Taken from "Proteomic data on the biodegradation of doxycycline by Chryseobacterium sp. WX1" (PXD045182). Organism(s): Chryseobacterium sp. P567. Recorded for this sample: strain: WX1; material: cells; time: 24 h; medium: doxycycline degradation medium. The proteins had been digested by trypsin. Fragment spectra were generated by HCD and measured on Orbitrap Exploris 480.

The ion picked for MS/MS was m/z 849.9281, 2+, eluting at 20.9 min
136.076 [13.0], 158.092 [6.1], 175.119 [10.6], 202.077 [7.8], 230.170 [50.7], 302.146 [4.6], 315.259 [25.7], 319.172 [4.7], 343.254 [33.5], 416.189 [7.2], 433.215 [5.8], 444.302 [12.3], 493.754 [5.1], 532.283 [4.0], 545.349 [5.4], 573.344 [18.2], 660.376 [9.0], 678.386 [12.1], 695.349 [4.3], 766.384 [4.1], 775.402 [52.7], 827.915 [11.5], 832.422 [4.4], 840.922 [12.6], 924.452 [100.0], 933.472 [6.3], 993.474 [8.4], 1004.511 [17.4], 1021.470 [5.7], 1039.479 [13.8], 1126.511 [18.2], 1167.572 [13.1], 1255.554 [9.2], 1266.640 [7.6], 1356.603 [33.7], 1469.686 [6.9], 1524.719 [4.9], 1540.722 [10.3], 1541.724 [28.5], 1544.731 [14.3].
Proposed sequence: [TMT6plex]-ITESN[Deamidated]GTAYVNSGR, probability 99%
Formula: C68[13C]4H116N19[15N]O27
Explained intensity: 82%
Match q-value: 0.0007
Stretches of unproven order: S12-G13
Peak assignments: 136.08 -> Imm-Y, 158.09 -> y1-NH3+, 175.12 -> y1+, 230.17 -> cleaved tag, 302.15 -> y3-NH3+, 315.26 -> a1+, 319.17 -> y3+, 343.25 -> b1+, 416.19 -> y4-NH3+, 433.22 -> y4+, 444.30 -> b2+, 532.28 -> y5+, 545.35 -> a3+, 573.34 -> b3+, 660.38 -> b4+, 695.35 -> y6+, 766.38 -> y7+, 775.40 -> b5+, 832.42 -> b6+, 840.92 -> precursor-H2O++, 924.45 -> y9+, 933.47 -> b7+, 1004.51 -> b8+, 1021.47 -> y10-H2O+, 1039.48 -> y10+, 1126.51 -> y11+, 1167.57 -> b9+, 1255.55 -> y12+, 1266.64 -> b10+, 1356.60 -> y13+